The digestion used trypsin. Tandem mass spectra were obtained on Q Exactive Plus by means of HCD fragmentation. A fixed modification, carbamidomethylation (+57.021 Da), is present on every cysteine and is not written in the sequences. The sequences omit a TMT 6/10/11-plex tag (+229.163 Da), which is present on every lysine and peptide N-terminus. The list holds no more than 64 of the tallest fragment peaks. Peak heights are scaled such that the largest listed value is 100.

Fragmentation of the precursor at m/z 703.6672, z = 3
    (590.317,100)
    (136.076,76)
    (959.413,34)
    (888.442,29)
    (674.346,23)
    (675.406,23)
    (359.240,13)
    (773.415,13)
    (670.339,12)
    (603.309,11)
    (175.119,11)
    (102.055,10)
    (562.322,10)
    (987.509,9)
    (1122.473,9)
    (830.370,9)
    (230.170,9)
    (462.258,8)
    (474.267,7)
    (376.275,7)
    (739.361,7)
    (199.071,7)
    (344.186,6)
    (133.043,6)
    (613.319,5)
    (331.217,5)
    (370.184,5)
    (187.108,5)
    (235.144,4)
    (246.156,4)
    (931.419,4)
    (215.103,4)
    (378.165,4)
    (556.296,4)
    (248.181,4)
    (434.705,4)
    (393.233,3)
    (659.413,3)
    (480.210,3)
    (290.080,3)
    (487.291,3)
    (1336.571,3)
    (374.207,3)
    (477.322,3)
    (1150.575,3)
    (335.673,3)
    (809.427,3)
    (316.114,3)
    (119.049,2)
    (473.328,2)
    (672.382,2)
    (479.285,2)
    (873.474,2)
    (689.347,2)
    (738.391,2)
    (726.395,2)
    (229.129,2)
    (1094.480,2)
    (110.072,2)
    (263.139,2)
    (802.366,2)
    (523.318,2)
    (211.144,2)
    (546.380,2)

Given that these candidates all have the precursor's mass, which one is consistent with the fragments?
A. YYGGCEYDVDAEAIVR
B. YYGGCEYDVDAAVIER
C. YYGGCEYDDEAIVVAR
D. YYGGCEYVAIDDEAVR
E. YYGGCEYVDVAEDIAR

E

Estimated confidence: very high
Marked peaks: 102.06: Imm-E, 133.04: Imm-C(cam), 136.08: Imm-Y, 175.12: y1+, 187.11: internal-VD-CO, 215.10: internal-VD, 229.13: y2-NH3+, 230.17: whole tag, 235.14: internal-YV-CO, 246.16: y2+, 263.14: internal-YV, 290.08: internal-CE, 316.11: internal-AED, 359.24: y3+, 378.17: internal-YVD, 393.23: b1+, 474.27: y4+, 556.30: b2+, 603.31: y5+, 613.32: b3+, 670.34: b4+, 674.35: y6+, 773.42: y7+, 830.37: b5+, 888.44: y8+, 931.42: a6+, 959.41: b6+, 987.51: y9+, 1094.48: a7+, 1122.47: b7+, 1150.58: y10+, 1336.57: b9+